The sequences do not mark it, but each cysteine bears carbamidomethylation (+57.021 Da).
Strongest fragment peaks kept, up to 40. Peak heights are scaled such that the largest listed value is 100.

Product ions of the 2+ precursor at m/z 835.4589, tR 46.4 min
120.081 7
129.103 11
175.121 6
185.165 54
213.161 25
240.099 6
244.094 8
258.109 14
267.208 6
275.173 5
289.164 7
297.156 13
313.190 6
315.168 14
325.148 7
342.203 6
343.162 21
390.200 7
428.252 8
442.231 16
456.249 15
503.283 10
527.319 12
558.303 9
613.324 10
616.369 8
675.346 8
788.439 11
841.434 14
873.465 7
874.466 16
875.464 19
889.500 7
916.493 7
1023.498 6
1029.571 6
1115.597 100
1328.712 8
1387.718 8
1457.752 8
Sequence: VIEGGVPETTALLDQK (very strong, 99%)
Theoretical neutral mass: 1668.8934 Da | Mass error: +5.9 ppm | Cleavages seen: 9 of 15 | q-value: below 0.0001 | Measured neutral mass: 1668.903 Da
Explained peaks: 275.173 is y2 | 390.200 is y3 | 503.283 is y4 | 616.369 is y5 | 889.500 is y8 | 1115.597 is y10 | 558.303 is y10^2 | 1328.712 is y13 | 1457.752 is y14 | 213.161 is b2 | 342.203 is b3 | 456.249 is b5 | 129.103 is y1-H2O | 185.165 is a2 | 428.252 is a5 | 244.094 is DQ internal | 343.162 is EGGV internal | 613.324 is PETTAL internal

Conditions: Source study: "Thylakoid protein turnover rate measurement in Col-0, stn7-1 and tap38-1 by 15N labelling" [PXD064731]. Organism(s): Arabidopsis thaliana. Sample conditions: strain: Col-0; genotype: wild type; treatment: 15N metabolic labelling. Proteolysis: trypsin. Instrument: Orbitrap Exploris 240 (fragmentation by HCD).